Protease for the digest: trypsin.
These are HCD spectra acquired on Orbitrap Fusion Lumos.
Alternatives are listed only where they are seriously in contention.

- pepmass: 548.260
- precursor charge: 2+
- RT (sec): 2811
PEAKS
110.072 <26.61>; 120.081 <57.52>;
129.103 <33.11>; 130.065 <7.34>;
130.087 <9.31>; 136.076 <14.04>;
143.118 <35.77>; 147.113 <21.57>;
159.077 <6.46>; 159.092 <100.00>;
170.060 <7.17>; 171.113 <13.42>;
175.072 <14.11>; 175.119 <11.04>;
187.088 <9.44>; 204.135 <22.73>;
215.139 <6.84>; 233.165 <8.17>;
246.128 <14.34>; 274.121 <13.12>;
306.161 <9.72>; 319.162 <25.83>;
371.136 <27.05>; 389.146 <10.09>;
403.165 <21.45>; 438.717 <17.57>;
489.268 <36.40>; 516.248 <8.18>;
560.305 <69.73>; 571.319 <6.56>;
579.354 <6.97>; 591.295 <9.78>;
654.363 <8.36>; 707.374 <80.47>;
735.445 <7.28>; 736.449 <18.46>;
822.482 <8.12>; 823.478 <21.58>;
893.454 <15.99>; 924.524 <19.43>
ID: DSWFAGIDGK
Probability: 0.99
Chemical formula: C50H70N12O16; Share of listed intensity explained: 70%; Bond coverage: 7 of 9; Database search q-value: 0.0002; Neutral mass: 1094.505 Da; Stretches of unproven order: D1-S2, G6-I7
Peaks accounted for: 159.092 -> Imm-W; 707.374 -> y7; 560.305 -> y6; 120.081 -> Imm-F; 489.268 -> y5; 143.118 -> internal-GI-CO; 129.103 -> y1-H2O; 371.136 -> b3-H2O; 319.162 -> y3; 204.135 -> y2; 147.113 -> y1; 438.717 -> y8-NH3++; 893.454 -> y8; 175.072 -> a2; 171.113 -> internal-GI; 274.121 -> internal-SW; 389.146 -> b3; 130.087 -> y1-NH3